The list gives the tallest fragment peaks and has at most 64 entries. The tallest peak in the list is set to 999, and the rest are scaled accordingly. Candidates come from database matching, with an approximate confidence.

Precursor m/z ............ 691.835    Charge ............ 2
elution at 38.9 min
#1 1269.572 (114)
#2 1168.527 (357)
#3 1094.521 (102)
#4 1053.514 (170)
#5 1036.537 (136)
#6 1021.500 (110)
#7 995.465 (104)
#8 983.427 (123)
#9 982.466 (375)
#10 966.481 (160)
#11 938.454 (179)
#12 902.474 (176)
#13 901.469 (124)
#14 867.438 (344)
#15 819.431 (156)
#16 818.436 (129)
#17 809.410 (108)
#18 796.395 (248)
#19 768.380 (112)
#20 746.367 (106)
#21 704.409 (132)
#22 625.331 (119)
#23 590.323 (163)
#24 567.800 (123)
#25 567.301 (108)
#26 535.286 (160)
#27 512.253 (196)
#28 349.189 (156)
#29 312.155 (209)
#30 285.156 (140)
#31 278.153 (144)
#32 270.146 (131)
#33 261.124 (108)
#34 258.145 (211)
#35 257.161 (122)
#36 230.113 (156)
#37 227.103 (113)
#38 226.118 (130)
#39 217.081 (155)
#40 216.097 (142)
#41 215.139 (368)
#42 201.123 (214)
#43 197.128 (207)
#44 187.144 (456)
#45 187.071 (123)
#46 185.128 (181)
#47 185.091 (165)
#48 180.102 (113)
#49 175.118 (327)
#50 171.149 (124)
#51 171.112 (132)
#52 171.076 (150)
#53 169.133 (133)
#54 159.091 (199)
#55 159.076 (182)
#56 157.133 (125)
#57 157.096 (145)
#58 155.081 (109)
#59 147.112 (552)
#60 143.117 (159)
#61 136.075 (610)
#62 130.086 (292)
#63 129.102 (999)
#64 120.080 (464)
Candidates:
1. LTDADAGNLYAMK, 0.99
Mods: none | Elemental formula: C59H95N15O21S | Calculated monoisotopic mass: 1381.6548 Da | Observed mass: 1381.655 Da | Order not fixed by the main ion series: D3-A4, G7-N8
Assignments:
#1 1269.572 (114) "y12"
#2 1168.527 (357) "y11"
#3 1094.521 (102) "?"
#4 1053.514 (170) "?"
#5 1036.537 (136) "?"
#6 1021.500 (110) "?"
#7 995.465 (104) "?"
#8 983.427 (123) "?"
#9 982.466 (375) "y9"
#10 966.481 (160) "?"
#11 938.454 (179) "?"
#12 902.474 (176) "?"
#13 901.469 (124) "?"
#14 867.438 (344) "y8"
#15 819.431 (156) "?"
#16 818.436 (129) "?"
#17 809.410 (108) "?"
#18 796.395 (248) "y7"
#19 768.380 (112) "?"
#20 746.367 (106) "?"
#21 704.409 (132) "?"
#22 625.331 (119) "y5"
#23 590.323 (163) "?"
#24 567.800 (123) "?"
#25 567.301 (108) "?"
#26 535.286 (160) "?"
#27 512.253 (196) "y4"
#28 349.189 (156) "y3"
#29 312.155 (209) "b3-H2O"
#30 285.156 (140) "int(GNL)"
#31 278.153 (144) "y2"
#32 270.146 (131) "?"
#33 261.124 (108) "y2-NH3"
#34 258.145 (211) "?"
#35 257.161 (122) "?"
#36 230.113 (156) "?"
#37 227.103 (113) "?"
#38 226.118 (130) "?"
#39 217.081 (155) "?"
#40 216.097 (142) "?"
#41 215.139 (368) "b2"
#42 201.123 (214) "?"
#43 197.128 (207) "b2-H2O"
#44 187.144 (456) "a2"
#45 187.071 (123) "?"
#46 185.128 (181) "?"
#47 185.091 (165) "?"
#48 180.102 (113) "?"
#49 175.118 (327) "?"
#50 171.149 (124) "?"
#51 171.112 (132) "?"
#52 171.076 (150) "?"
#53 169.133 (133) "?"
#54 159.091 (199) "?"
#55 159.076 (182) "?"
#56 157.133 (125) "?"
#57 157.096 (145) "?"
#58 155.081 (109) "?"
#59 147.112 (552) "y1"
#60 143.117 (159) "?"
#61 136.075 (610) "imm Y"
#62 130.086 (292) "y1-NH3"
#63 129.102 (999) "y1-H2O"
#64 120.080 (464) "?"

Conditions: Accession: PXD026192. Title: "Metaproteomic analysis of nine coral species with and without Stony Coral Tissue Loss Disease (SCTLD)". Coral skeleton with tissue was lysed in 5% SDS by brushing and tip sonication, then reduced (DTT), alkylated (CAA) and trypsin-digested on micro S-traps; label-free bottom-up LC-MS/MS on an Orbitrap Fusion Lumos. Conditions of this sample: organism: Dichocoenia stokesii; material: coral nubbin (tissue with skeleton). The digest was prepared with trypsin. The measurements were made on Orbitrap Fusion Lumos.